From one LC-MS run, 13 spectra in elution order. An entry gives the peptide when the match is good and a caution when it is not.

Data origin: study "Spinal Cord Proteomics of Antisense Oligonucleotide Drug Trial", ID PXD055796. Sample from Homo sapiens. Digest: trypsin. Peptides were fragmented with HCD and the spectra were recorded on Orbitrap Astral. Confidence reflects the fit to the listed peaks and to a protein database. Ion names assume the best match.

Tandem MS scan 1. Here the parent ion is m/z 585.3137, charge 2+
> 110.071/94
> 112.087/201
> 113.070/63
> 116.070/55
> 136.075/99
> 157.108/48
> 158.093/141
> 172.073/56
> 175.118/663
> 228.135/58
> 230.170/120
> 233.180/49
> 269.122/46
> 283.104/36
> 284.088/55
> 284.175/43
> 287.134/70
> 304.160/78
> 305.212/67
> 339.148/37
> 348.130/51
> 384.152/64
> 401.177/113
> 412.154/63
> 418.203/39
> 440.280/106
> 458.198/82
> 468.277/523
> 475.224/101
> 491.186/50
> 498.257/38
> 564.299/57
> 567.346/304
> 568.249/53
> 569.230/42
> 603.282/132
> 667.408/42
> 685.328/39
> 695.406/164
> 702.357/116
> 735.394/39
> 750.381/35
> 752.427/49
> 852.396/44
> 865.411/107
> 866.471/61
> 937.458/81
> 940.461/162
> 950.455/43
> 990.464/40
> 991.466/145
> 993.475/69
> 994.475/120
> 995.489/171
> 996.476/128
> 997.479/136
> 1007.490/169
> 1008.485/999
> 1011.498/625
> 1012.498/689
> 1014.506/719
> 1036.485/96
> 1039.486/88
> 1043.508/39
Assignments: 175.118 is y1; 304.160 is y2; 418.203 is y3; 475.224 is y4; 603.282 is y5; 702.357 is y6; 468.277 is b1; 567.346 is b2; 695.406 is b3; 752.427 is b4; 866.471 is b5; 157.108 is y1-H2O; 158.093 is y1-NH3; 287.134 is y2-NH3; 401.177 is y3-NH3; 458.198 is y4-NH3; 685.328 is y6-NH3; 735.394 is b4-NH3; 440.280 is a1; 667.408 is a3; 112.087 is R-NH3 immonium; 136.075 is Y immonium; 305.212 is whole tag
Shortlist:
- [TMTpro]-YVQGNER [99%]
Elemental formula: C44[13C]7H81N13[15N]2O16; Theoretical neutral mass: 1168.6161 Da; Share of listed intensity explained: 36%; Bonds covered: 6 of 6; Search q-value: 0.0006; Organism: Homo sapiens; Residues the ladder does not order: none

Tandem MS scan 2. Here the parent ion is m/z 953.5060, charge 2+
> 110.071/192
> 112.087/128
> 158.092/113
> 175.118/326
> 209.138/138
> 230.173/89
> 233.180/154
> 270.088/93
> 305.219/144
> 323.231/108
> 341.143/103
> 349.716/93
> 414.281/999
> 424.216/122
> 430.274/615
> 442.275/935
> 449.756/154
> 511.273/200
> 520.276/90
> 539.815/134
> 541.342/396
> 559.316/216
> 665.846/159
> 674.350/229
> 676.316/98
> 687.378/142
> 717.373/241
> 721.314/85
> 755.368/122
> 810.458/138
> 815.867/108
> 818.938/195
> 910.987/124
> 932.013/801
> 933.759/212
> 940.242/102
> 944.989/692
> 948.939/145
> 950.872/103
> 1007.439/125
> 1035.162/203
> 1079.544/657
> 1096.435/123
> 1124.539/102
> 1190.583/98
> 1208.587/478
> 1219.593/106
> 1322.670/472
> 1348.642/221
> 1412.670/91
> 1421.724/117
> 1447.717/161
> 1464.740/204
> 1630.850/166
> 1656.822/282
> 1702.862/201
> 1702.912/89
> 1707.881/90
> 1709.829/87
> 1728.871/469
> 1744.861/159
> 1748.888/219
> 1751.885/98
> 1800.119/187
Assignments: 175.118 is y1; 430.274 is y4; 559.316 is y5; 1464.740 is y13; 442.275 is b1; 541.342 is b2; 674.350 is b9++; 158.092 is y1-NH3; 1348.642 is y12-NH3; 1447.717 is y13-NH3; 665.846 is b9-NH3++; 414.281 is a1; 944.989 is prec-NH3++; 110.071 is H immonium; 112.087 is R-NH3 immonium
Shortlist:
- [TMTpro]-HVREAASYQ[Deamidated]EALAR [85%]
Elemental formula: C76[13C]7H133N23[15N]2O26; Theoretical neutral mass: 1905.0029 Da; Share of listed intensity explained: 39%; Bonds covered: 5 of 13; Organism: Homo sapiens; Residues the ladder does not order: R3-Q9, A11-A13

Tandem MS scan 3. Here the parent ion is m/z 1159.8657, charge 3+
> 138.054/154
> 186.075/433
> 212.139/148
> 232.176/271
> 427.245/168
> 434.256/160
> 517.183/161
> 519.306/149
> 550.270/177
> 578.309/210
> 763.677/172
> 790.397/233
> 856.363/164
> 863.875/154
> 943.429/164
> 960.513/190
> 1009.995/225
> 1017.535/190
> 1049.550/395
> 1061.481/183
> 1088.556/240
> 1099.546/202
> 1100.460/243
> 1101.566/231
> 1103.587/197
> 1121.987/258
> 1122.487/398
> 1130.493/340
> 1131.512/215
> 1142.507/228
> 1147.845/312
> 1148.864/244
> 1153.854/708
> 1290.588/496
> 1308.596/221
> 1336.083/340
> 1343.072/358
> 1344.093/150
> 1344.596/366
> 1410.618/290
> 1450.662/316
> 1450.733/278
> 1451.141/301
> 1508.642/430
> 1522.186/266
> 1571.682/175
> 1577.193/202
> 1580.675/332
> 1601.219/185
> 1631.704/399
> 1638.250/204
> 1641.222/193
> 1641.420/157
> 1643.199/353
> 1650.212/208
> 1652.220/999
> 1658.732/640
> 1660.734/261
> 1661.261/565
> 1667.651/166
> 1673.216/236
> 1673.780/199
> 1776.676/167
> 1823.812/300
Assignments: 1099.546 is y10; 550.270 is y10++; 863.875 is y16++; 1130.493 is y20++; 434.256 is b1; 578.309 is b3; 1131.512 is b18++; 1121.987 is y20-NH3++; 1122.487 is y20-NH3++ isotope
Shortlist:
- [TMTpro]-EGSPDALQNPC[Carbamidomethyl]YIGTHGC[Carbamidomethyl]DTNAAC[Carbamidomethyl]RPGPR picked at isotope +2 [85%]
Elemental formula: C136[13C]7H224N44[15N]2O49S3; Theoretical neutral mass: 3474.5788 Da; Share of listed intensity explained: 12%; Bonds covered: 6 of 28; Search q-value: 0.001; Organism: Homo sapiens; Residues the ladder does not order: G2-S3, P4-N9, P10-I13, G14-C18, T20-R29

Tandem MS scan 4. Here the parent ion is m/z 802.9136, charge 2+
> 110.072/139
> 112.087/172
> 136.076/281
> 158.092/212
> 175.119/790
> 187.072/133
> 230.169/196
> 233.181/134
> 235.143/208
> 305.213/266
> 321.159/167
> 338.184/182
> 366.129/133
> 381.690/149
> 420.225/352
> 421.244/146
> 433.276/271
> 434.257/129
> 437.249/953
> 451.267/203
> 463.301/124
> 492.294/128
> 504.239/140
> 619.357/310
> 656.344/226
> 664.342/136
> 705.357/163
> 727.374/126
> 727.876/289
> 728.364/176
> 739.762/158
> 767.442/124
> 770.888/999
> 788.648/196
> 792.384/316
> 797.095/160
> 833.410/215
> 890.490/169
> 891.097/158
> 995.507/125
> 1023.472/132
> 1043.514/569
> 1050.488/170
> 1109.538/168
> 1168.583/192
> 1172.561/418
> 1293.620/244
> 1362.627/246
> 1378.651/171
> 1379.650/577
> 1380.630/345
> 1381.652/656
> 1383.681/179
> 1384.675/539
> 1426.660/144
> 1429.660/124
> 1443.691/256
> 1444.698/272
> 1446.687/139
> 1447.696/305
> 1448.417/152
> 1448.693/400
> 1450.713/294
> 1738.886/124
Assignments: 175.119 is y1; 437.249 is y3; 1043.514 is y9; 1172.561 is y10; 433.276 is b1; 890.490 is b6; 1168.583 is b8; 158.092 is y1-NH3; 420.225 is y3-NH3; 366.129 is internal-SYD; 112.087 is R-NH3 immonium; 136.076 is Y immonium; 305.213 is whole tag
Shortlist:
- [TMTpro]-QQ[Deamidated]GLASYDYVR [95%]
Elemental formula: C65[13C]7H110N16[15N]2O23; Theoretical neutral mass: 1603.8167 Da; Share of listed intensity explained: 29%; Bonds covered: 5 of 10; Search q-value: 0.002; Organism: Homo sapiens; Residues the ladder does not order: G3-S6, Y7-D8, Y9-V10

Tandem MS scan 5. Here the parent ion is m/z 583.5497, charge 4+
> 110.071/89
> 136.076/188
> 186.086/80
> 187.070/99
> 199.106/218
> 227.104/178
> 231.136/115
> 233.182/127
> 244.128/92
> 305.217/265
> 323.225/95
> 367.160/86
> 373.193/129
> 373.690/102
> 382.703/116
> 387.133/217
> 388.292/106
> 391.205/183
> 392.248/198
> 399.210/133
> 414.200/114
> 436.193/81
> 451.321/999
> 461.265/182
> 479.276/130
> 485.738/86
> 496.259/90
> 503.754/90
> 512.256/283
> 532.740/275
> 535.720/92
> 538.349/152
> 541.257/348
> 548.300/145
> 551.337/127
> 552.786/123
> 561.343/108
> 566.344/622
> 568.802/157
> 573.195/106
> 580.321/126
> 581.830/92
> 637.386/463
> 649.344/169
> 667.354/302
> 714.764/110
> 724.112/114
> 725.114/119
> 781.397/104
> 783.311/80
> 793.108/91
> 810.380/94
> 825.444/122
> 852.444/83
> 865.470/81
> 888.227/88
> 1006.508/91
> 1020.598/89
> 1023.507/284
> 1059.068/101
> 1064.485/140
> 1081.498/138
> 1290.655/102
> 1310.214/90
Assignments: 451.321 is y1; 566.344 is y2; 637.386 is y3; 399.210 is y4++; 1023.507 is y6; 512.256 is y6++; 568.802 is y7++; 392.248 is b1; 479.276 is b2; 580.321 is b3; 667.354 is b4; 781.397 is b5; 852.444 is b6; 1081.498 is b8; 503.754 is y6-NH3++; 461.265 is b2-H2O; 649.344 is b4-H2O; 1064.485 is b8-NH3; 1290.655 is b10-NH3; 186.086 is internal-NA; 187.070 is internal-AD; 199.106 is internal-PE-CO; 227.104 is internal-PE; 387.133 is internal-PEC[Carbamidomethyl]; 414.200 is internal-ANDI; 573.195 is internal-PEC[Carbamidomethyl]AD
Shortlist:
- [TMTpro]-SSTSNANDIIPEC[Carbamidomethyl]ADK[TMTpro] picked at isotope +1 [99%]
Elemental formula: C84[13C]14H162N22[15N]4O36S; Theoretical neutral mass: 2329.1717 Da; Share of listed intensity explained: 55%; Bonds covered: 13 of 15; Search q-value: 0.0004; Organism: Homo sapiens; Residues the ladder does not order: N7-D8, P11-E12

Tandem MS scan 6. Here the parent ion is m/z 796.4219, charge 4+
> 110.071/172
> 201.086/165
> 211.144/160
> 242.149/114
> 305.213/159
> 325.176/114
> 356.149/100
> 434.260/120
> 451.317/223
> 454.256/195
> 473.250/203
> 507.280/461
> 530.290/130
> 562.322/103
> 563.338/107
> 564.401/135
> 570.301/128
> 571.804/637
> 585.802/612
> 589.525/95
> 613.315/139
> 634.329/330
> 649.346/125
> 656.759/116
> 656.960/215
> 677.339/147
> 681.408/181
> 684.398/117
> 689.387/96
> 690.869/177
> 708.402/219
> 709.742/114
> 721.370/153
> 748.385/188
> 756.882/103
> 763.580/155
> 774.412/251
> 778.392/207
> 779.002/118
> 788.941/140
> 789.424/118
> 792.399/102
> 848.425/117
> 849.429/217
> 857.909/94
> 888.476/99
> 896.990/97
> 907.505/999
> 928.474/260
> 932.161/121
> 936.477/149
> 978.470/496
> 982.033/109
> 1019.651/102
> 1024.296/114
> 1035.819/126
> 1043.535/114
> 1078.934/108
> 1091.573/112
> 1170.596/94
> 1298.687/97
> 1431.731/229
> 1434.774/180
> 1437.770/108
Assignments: 451.317 is y1; 564.401 is y2; 1019.651 is y6; 896.990 is y12++; 982.033 is y14++; 434.260 is b1; 562.322 is b2; 649.346 is b3; 778.392 is b4; 849.429 is b5; 978.470 is b6; 1091.573 is b7; 888.476 is y12-NH3++; 110.071 is H immonium; 305.213 is whole tag
Shortlist:
- [TMTpro]-EQSEAELQVAQQENHHLNLDLK[TMTpro] picked at isotope +1 [99%]
Elemental formula: C124[13C]14H223N35[15N]4O46; Theoretical neutral mass: 3180.6660 Da; Share of listed intensity explained: 21%; Bonds covered: 12 of 21; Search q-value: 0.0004; Organism: Homo sapiens; Residues the ladder does not order: V9-A10, Q11-H16, L17-D20

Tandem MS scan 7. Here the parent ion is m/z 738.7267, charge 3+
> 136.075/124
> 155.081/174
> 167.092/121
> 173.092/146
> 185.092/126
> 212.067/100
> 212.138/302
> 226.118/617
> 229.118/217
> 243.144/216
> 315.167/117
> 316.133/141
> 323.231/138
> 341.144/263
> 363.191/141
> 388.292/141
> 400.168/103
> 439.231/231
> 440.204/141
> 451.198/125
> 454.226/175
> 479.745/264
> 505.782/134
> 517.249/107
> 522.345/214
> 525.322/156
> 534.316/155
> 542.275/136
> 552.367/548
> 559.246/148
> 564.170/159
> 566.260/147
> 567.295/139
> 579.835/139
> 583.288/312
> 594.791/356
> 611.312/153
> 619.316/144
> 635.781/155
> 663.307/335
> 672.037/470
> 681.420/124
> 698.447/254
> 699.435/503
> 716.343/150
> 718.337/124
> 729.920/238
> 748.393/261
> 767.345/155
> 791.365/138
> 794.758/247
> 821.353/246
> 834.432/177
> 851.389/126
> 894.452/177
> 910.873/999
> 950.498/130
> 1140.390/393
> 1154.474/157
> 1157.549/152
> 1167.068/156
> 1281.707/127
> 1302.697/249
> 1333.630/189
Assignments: 552.367 is y2; 699.435 is y3; 1281.707 is y8; 950.498 is y15++; 173.092 is b2; 315.167 is b4; 611.312 is b8; 681.420 is y3-H2O; 155.081 is b2-H2O; 226.118 is b3-H2O
Shortlist:
- ATAAPAGAPPQPQDLEFTK[TMTpro] [85%]
Elemental formula: C93[13C]7H157N23[15N]2O31; Theoretical neutral mass: 2213.1653 Da; Share of listed intensity explained: 19%; Bonds covered: 6 of 18; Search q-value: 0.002; Organism: Homo sapiens; Residues the ladder does not order: A1-T2, P5-A8, P9-Q11, P12-E16, T18-K19

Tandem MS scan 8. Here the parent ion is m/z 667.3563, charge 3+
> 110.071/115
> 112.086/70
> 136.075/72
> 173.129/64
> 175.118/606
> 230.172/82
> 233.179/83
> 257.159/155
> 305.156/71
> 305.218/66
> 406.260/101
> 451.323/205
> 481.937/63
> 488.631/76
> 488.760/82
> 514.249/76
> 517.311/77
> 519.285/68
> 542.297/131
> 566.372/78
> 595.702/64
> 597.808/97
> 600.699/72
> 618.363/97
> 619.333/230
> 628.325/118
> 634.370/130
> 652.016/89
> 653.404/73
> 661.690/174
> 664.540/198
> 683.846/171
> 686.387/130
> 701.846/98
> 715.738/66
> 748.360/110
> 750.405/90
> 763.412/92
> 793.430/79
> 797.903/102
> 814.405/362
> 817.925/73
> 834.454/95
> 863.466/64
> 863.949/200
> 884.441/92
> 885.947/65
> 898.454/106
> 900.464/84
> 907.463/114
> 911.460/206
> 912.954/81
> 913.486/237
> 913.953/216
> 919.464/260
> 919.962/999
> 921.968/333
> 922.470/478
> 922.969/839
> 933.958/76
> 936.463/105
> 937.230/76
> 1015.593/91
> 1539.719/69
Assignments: 175.118 is y1; 517.311 is y5; 618.363 is y6; 1015.593 is y10; 619.333 is y12++; 683.846 is y13++; 748.360 is y14++; 797.903 is y15++; 406.260 is b1; 634.370 is b3; 763.412 is b4; 834.454 is b5; 257.159 is y2-NH3; 661.690 is prec-NH3+++; 112.086 is R-NH3 immonium
Shortlist:
- [TMTpro]-TVEEAENIAVTSGVVR with a sodium ion in place of a proton (+21.982 Da) (unlocalised) [90%]
Organism: Homo sapiens

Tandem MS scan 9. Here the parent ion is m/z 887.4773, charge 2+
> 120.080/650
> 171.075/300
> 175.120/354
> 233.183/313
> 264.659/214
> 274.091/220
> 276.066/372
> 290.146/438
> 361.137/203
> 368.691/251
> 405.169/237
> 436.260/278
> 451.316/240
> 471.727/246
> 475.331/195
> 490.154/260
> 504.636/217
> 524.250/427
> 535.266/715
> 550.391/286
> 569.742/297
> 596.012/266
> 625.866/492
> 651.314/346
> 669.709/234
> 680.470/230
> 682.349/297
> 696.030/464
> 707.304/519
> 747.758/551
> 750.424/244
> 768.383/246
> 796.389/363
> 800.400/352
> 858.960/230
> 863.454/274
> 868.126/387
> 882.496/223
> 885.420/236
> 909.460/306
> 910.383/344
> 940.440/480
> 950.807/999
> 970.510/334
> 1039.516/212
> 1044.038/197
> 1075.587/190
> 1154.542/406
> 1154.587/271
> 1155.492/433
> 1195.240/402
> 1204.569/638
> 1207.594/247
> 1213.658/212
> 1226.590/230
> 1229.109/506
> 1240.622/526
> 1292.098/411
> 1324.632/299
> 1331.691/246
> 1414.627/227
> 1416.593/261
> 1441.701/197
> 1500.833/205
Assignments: 451.316 is y1; 550.391 is y2; 535.266 is b2; 682.349 is b3; 796.389 is b4; 909.460 is b5; 1075.587 is y7-NH3; 768.383 is a4; 120.080 is F immonium
Shortlist:
- [TMTpro]-DDFNLEDAVK[TMTpro] [70%]

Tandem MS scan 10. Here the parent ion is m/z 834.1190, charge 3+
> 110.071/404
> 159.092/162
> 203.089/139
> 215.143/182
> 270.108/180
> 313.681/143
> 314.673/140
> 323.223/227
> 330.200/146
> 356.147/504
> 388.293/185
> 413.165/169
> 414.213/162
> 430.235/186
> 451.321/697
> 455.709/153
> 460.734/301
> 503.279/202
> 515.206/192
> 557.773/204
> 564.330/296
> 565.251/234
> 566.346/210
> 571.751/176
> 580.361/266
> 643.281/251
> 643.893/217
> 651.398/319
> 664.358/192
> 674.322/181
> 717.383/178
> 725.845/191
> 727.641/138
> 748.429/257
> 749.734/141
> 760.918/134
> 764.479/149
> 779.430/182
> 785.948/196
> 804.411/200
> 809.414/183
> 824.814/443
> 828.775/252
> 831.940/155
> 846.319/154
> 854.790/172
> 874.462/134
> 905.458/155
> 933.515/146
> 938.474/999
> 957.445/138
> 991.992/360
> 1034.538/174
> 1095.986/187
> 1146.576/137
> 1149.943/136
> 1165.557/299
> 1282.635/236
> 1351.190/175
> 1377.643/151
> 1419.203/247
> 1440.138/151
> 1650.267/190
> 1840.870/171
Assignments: 451.321 is y1; 580.361 is y2; 651.398 is y3; 764.479 is y4; 564.330 is b3; 938.474 is b7
Shortlist:
- [TMTpro]-TSAGTTDPEEATRLLAEK[TMTpro] picked at isotope +2 [65%]

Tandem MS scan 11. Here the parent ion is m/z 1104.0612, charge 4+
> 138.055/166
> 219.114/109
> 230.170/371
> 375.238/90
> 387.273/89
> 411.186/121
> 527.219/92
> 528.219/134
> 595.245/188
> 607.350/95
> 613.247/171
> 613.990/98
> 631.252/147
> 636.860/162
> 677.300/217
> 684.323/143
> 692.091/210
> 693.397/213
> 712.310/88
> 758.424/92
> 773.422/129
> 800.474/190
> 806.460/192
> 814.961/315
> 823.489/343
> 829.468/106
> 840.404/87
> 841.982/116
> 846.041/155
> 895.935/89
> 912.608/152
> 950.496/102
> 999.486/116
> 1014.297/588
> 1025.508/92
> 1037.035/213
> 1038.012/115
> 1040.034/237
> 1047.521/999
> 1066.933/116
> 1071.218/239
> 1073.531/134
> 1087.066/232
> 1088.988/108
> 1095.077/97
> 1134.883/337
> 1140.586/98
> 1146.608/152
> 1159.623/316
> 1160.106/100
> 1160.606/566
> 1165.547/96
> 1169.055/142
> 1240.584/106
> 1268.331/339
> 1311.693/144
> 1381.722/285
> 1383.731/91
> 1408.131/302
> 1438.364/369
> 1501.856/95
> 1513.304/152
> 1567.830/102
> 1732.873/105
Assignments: 387.273 is y3; 1140.586 is y10; 1381.722 is y13; 1567.830 is y15; 636.860 is b5++; 693.397 is b6++; 1095.077 is b13++; 1159.623 is b14++; 1038.012 is y20-H2O++
Shortlist:
- [TMTpro]-YK[TMTpro]EENIELAFDDLEPPTDDSVAAVDQASHQSLVR picked at isotope +3 [60%]

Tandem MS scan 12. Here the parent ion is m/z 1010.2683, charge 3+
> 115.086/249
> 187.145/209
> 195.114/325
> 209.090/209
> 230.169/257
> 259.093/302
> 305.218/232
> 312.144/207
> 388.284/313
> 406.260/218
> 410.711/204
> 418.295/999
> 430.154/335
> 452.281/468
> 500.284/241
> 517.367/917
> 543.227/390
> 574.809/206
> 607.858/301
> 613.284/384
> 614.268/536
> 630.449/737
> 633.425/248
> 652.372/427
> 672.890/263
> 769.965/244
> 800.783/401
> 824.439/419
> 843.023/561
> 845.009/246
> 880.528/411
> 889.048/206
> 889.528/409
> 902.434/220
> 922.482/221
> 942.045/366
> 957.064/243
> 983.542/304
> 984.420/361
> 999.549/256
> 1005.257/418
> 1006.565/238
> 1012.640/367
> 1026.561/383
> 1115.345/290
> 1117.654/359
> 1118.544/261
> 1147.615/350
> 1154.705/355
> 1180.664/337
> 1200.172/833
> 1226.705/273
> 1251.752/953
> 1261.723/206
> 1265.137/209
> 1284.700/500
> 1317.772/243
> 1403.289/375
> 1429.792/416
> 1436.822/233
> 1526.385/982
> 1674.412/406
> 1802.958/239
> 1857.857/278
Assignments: 1154.705 is y11; 1251.752 is y12; 418.295 is b1; 517.367 is b2; 630.449 is b3; 889.048 is b10++; 880.528 is b10-NH3++; 305.218 is whole tag
Shortlist:
- [TMTpro]-IVLPPEYPMK[TMTpro]PPSIILLTANGR picked at isotope +1 [60%]

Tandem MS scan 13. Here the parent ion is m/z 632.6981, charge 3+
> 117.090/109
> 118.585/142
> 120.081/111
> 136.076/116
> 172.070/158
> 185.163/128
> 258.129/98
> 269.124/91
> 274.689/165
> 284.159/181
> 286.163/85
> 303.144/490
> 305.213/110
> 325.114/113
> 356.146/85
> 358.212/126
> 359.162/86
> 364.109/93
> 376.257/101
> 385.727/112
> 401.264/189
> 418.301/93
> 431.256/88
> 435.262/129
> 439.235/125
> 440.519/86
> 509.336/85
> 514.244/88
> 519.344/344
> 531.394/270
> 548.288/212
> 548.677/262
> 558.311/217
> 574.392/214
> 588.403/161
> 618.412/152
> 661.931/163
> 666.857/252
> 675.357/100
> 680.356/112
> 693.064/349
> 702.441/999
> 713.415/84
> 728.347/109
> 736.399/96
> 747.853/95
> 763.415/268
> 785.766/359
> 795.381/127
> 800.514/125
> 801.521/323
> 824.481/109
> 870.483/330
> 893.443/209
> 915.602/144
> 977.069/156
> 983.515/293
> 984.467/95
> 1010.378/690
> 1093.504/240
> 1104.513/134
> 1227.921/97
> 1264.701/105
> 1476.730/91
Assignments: 303.144 is y2; 548.288 is y9++; 418.301 is b1; 588.403 is b3; 702.441 is b4; 801.521 is b5; 120.081 is F immonium; 305.213 is whole tag
Shortlist:
- [TMTpro]-LLGNVLVC[Carbamidomethyl]VLAHHF [40%]